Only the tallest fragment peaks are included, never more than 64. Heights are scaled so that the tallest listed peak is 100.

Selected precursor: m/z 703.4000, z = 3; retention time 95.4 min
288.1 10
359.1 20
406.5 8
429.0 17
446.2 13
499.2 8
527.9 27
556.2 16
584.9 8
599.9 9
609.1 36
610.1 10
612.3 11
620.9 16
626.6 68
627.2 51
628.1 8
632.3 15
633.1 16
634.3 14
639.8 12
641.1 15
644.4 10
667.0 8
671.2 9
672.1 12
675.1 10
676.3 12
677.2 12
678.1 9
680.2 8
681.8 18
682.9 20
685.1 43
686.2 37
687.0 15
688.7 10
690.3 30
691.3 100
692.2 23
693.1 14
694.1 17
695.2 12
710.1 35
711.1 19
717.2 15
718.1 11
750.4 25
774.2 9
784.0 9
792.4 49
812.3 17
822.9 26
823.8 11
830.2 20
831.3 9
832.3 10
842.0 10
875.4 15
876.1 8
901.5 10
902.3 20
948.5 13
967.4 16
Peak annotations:
m/z 288.1: y2
m/z 359.1: y3
m/z 446.2: y4
m/z 609.1: y5
m/z 710.1: y6
m/z 499.2: y9 2+
m/z 639.8: y12 2+
m/z 948.5: y17 2+
m/z 717.2: b6
m/z 830.2: b7
m/z 599.9: b11 2+
m/z 750.4: b14 2+
m/z 875.4: b16 2+
m/z 967.4: b18 2+
m/z 812.3: b7-H2O
m/z 556.2: b10 2+ or y10 2+
m/z 610.1: y5 M+1
m/z 711.1: y6 M+1
m/z 831.3: b7 M+1
Candidate peptides:
1. VLPM[+15.9949]FLLPALSSLTYSAIR [99%]
Chemical formula: C99H162N22O26S
Monoisotopic mass: 2107.1751 Da
Precursor mass error: +1.4 ppm
Explained intensity: 27%
Cleavages seen: 11 of 18
Precursor neutral mass: 2107.178 Da
Order not shown by the fragments: V1-L2, P3-L6, P8-L10, S12-L13

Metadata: Proteins were proteolysed with trypsin. Fragment ions were generated by CID. The fragment scans are low resolution (about ±0.5 m/z).